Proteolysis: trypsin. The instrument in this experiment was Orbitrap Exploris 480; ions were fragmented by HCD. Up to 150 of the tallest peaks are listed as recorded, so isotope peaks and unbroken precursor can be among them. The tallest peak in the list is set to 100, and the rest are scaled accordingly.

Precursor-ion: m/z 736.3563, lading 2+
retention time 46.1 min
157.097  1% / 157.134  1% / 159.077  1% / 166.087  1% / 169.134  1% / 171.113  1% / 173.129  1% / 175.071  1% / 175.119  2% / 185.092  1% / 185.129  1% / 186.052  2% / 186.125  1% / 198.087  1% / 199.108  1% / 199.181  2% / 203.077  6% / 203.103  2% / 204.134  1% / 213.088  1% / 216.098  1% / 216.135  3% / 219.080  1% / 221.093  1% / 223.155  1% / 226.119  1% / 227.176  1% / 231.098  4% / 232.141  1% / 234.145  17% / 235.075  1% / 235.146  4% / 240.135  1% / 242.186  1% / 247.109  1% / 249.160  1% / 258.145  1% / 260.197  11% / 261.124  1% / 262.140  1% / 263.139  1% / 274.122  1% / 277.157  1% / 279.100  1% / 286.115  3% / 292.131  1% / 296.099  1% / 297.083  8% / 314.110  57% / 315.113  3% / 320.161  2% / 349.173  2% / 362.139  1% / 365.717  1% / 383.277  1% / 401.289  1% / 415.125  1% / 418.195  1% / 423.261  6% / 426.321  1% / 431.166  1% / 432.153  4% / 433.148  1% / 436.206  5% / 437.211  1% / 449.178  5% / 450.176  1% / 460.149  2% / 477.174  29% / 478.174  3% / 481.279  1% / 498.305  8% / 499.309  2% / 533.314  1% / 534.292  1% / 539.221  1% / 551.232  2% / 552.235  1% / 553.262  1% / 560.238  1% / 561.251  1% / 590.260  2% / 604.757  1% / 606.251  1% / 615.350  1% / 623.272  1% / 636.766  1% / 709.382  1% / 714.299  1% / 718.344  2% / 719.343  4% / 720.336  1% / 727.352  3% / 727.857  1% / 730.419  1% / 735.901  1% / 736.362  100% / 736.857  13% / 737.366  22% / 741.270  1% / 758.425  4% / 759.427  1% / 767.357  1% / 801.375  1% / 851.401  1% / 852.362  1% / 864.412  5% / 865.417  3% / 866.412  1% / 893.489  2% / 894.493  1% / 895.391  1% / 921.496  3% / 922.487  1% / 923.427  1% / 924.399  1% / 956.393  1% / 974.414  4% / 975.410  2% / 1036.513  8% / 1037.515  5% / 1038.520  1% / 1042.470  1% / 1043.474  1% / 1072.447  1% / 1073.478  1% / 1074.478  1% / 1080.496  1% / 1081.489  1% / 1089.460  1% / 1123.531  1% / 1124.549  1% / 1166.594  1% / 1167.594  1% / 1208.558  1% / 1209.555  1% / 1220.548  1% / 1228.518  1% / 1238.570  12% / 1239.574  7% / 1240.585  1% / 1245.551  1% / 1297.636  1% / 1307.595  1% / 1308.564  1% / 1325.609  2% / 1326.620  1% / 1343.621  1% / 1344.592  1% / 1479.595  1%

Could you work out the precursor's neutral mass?
1470.698 Da, which is the difference m/z − 1.00728 multiplied by 2.

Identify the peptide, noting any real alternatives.
IIRDPYYDSDSK
Confidence: high, 99%
Alternative assignments: none

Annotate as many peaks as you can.
| m/z | ion |
|---|---|
| 199.18 | a2 |
| 216.14 | y2-H2O |
| 227.18 | b2 |
| 234.15 | y2 |
| 349.17 | y3 |
| 383.28 | b3 |
| 418.20 | y4-H2O |
| 436.21 | y4 |
| 437.21 | y4 iso1 |
| 481.28 | b4-NH3 |
| 498.31 | b4 |
| 499.31 | b4 iso1 |
| 551.23 | y5 |
| 552.24 | y5 iso1 |
| 553.26 | b9-H2O++ |
| 623.27 | y10++ |
| 714.30 | y6 |
| 727.35 | precursor-H2O++ |
| 727.86 | precursor-H2O++ iso1 |
| 736.36 | precursor++ |
| 736.86 | precursor++ iso1 |
| 741.27 | internal-PYYDSD |
| 758.43 | b6 |
| 759.43 | b6 iso1 |
| 893.49 | a7 |
| 894.49 | a7 iso1 |
| 921.50 | b7 |
| 956.39 | y8-H2O |
| 974.41 | y8 |
| 975.41 | y8 iso1 |
| 1036.51 | b8 |
| 1037.52 | b8 iso1 |
| 1038.52 | b8 iso2 |
| 1123.53 | b9 |
| 1220.55 | b10-H2O |
| 1228.52 | y10-NH3 |
| 1238.57 | b10 |
| 1239.57 | b10 iso1 |
| 1240.59 | b10 iso2 |
| 1245.55 | y10 |
| 1307.60 | b11-H2O |
| 1308.56 | b11-NH3 |
| 1325.61 | b11 |
| 1326.62 | b11 iso1 |

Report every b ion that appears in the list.
b2, b3, b4, b6, b7, b8, b9, b10 and b11.

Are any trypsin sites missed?
The chain stayed uncut after R3, which makes 1.

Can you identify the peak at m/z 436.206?
The peak at m/z 436.206 is y4: the last 4 residues (SDSK), charge 1+.